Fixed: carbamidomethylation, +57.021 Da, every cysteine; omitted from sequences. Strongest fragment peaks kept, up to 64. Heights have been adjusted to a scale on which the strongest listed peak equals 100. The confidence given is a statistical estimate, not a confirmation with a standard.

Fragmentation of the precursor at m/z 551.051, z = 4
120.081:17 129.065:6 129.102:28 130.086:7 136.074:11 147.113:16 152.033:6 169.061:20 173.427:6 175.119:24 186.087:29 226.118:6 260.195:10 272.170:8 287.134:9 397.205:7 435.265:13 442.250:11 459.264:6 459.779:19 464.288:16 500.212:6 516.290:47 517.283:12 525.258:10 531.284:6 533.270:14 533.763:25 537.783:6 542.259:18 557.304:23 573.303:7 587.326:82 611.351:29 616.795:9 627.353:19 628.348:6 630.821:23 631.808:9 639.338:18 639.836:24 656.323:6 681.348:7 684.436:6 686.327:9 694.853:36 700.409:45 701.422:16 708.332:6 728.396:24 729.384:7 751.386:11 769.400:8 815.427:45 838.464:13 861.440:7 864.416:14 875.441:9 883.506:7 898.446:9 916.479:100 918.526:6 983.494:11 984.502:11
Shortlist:
1. GVGGQEKHAPLADQILAGNAVR, 0.99
Mods: none; Molecular formula: C94H157N31O30; Matched intensity: 32%; Cleavages seen: 11 of 21; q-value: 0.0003; Protein: Bystin (BYSL, Q13895)
What each peak is:
129.102,a2
175.119,y1
397.205,b8(2+)
459.264,y4
516.290,y5
537.783,b11(2+)
573.303,b12(2+)
587.326,y6
630.821,b13(2+)
686.327,b14-NH3(2+)
694.853,b14(2+)
700.409,y7
751.386,b15(2+)
864.416,b9

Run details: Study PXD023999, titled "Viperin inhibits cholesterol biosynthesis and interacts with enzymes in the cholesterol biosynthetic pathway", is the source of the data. Taxonomy: Homo sapiens. Experimental condition: strain: HEK293T; material: cells; genotype: 3x-FLAG-viperin overexpression; treatment: anti-FLAG pull-down; extract: anti-FLAG immunoprecipitation. The proteins had been digested by trypsin. Peptides were fragmented with HCD and the spectra were recorded on Orbitrap Fusion.